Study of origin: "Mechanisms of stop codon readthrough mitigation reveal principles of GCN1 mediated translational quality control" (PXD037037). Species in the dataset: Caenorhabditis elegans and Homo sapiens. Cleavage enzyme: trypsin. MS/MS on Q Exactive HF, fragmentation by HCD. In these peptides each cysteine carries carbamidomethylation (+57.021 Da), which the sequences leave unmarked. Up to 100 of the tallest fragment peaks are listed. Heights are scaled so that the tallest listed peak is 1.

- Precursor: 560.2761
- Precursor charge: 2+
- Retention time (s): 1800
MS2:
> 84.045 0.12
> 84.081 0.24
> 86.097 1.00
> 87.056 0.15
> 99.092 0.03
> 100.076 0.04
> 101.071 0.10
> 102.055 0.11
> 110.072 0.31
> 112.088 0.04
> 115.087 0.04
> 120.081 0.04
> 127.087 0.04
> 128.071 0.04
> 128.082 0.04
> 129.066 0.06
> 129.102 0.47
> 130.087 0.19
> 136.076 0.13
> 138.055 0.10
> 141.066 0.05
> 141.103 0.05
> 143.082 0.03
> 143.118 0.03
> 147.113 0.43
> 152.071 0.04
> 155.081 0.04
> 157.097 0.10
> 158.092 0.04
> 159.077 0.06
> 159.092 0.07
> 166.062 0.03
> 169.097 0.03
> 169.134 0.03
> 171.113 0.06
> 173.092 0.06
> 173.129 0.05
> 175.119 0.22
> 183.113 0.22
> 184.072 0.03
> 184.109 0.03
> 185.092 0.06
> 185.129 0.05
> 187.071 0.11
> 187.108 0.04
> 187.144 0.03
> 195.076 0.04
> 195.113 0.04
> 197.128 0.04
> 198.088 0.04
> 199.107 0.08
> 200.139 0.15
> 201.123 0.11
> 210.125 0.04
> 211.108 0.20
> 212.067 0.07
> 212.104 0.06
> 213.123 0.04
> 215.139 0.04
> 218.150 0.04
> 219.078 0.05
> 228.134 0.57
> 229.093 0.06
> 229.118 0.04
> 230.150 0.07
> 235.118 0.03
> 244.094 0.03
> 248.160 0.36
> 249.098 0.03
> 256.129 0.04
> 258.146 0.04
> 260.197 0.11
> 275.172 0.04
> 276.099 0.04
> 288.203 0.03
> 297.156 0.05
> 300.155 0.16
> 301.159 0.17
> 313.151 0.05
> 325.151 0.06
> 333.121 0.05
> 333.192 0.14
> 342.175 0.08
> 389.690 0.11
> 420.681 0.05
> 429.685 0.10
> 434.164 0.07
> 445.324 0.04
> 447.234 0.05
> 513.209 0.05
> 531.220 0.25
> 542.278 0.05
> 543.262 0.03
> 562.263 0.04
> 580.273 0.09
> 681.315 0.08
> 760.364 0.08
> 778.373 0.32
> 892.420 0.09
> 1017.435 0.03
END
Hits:
#1 LNNPTGGW(diox)TK (confidence 85%)
Modified residues: dioxidation on W8; Formula: C48H74N14O17; Calculated monoisotopic mass: 1118.5356 Da; Precursor mass error: +1.8 ppm; Intensity explained: 53%; Backbone bonds with an ion: 6 of 9; Protein's organism: Caenorhabditis elegans
What each peak is: 147.113 = y(1)+, 248.160 = y(2)+, 580.273 = y(5)+, 681.315 = y(6)+, 778.373 = y(7)+, 389.690 = y(7)++, 892.420 = y(8)+, 228.134 = b(2)+, 342.175 = b(3)+, 129.102 = y(1)-H2O+, 130.087 = y(1)-NH3+, 230.150 = y(2)-H2O+, 562.263 = y(5)-H2O+, 760.364 = y(7)-H2O+, 210.125 = b(2)-H2O+, 211.108 = b(2)-NH3+, 325.151 = b(3)-NH3+, 200.139 = a(2)+, 256.129 = internal-PTG, 313.151 = internal-NPT, 333.121 = internal-GGW(diox), 434.164 = internal-TGGW(diox), 531.220 = internal-PTGGW(diox), 84.081 = imm K-NH3, 86.097 = imm L/I, 87.056 = imm N, 159.092 = imm W